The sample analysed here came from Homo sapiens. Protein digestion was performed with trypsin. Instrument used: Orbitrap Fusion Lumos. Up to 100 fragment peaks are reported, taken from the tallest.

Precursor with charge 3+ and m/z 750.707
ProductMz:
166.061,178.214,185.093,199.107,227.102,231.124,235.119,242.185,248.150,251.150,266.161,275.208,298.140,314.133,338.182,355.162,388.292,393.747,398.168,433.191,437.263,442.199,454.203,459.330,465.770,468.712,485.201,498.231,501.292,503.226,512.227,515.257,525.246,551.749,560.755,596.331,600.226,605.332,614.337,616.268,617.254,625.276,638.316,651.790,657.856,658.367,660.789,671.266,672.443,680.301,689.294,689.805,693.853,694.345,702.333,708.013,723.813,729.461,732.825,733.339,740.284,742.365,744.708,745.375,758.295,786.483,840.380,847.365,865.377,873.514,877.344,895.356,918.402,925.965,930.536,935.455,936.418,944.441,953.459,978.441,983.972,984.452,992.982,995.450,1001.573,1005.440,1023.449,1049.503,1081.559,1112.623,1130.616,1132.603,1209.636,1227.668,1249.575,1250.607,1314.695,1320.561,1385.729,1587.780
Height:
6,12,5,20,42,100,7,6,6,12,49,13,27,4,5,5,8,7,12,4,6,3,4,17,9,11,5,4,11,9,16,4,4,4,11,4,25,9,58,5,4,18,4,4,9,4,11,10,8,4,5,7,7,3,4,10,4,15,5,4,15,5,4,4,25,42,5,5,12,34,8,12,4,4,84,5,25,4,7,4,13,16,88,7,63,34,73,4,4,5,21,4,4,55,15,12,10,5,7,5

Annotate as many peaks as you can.
275.208 → y2 +KK
388.292 → y3 +L
459.330 → y4 +A
672.443 → y7 +GGV
729.461 → y8 +G
786.483 → y9 +G
393.747 → y9²⁺
873.514 → y10 +S
437.263 → y10²⁺
930.536 → y11 +G
465.770 → y11²⁺
1001.573 → y12 +A
501.292 → y12²⁺
1130.616 → y13 +E
1227.668 → y14 +P
614.337 → y14²⁺
1314.695 → y15 +S
657.856 → y15²⁺
1385.729 → y16 +A
1587.780 → y18 +SD
992.982 → y23²⁺
708.013 → y24³⁺ +H
266.161 → b2 +KH
865.377 → b9
433.191 → b9²⁺
936.418 → b10 +A
468.712 → b10²⁺
1023.449 → b11 +S
512.227 → b11²⁺
560.755 → b12²⁺ +P
625.276 → b13²⁺ +E
660.789 → b14²⁺ +A
732.825 → b16²⁺ +GS
605.332 → y14-H2O²⁺
742.365 → y17-NH3²⁺
935.455 → y22-H2O²⁺
983.972 → y23-H2O²⁺
248.150 → b2-H2O
847.365 → b9-H2O
918.402 → b10-H2O
1005.440 → b11-H2O
503.226 → b11-H2O²⁺
551.749 → b12-H2O²⁺
616.268 → b13-H2O²⁺
651.790 → b14-H2O²⁺
680.301 → b15-H2O²⁺
723.813 → b16-H2O²⁺
995.450 → a11
744.708 → precursor-H2O³⁺
185.093 → int(SP)
199.107 → int(PE-CO)
227.102 → int(PE)
235.119 → int(HP)
242.185 → int(LK)
298.140 → int(PEA)
314.133 → int(SPE)
355.162 → int(PEAG)
398.168 → int(PGGGE)
485.201 → int(PGGGES)

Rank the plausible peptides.
KHPGGGESDASPEAGSGGGGVALKK (prob. 99%)